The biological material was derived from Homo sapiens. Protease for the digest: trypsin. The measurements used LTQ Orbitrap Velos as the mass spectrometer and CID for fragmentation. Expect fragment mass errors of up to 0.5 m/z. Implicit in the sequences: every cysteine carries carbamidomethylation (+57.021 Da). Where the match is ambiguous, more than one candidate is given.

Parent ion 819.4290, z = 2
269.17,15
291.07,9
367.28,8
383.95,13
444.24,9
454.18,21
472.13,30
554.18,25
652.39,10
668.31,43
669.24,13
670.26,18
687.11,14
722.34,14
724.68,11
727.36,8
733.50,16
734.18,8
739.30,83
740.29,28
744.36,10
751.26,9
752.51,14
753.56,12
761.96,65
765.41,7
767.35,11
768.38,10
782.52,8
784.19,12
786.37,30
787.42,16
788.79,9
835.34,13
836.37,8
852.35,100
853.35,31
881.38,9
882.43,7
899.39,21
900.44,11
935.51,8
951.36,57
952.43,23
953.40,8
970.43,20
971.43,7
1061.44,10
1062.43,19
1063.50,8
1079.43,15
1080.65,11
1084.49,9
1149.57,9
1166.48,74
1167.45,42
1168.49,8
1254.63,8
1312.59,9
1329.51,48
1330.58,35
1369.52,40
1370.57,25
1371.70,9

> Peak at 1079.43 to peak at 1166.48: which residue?
The residue mass of serine (S) is 87.03, which matches the gap of 87.05.

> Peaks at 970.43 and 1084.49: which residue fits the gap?
Spacing 114.06 -> asparagine (N), residue mass 114.04.

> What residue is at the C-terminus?
K (lysine).

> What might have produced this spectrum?
DGK(+8)YSQVLANGLDNK(+8) - 0.99

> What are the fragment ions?
y2 at 269.17; y3 at 383.95; y5 at 554.18; y6 at 668.31; y7 at 739.30; y8 at 852.35; y9 at 951.36; y10 at 1079.43; y11 at 1166.48; y12 at 1329.51; y14 2+ at 761.96; b4 at 472.13; b6 at 687.11; b7 at 786.37; b8 at 899.39; b9 at 970.43; b10 at 1084.49; b12 at 1254.63; b13 at 1369.52; y8-NH3 at 835.34; y10-H2O at 1061.44; y10-NH3 at 1062.43; y12-NH3 at 1312.59; b3-H2O at 291.07; b4-H2O at 454.18; b6-NH3 at 670.26; b8-H2O at 881.38; y13 2+ or b14-H2O 2+ at 733.50; y7 13C at 740.29; b7 13C at 787.42; y8-NH3 13C at 836.37; y8 13C at 853.35; b8 13C at 900.44; b9 13C at 971.43; y10-NH3 13C at 1063.50; y11 13C at 1167.45; y12 13C at 1330.58; b13 13C at 1370.57

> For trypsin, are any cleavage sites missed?
No, none.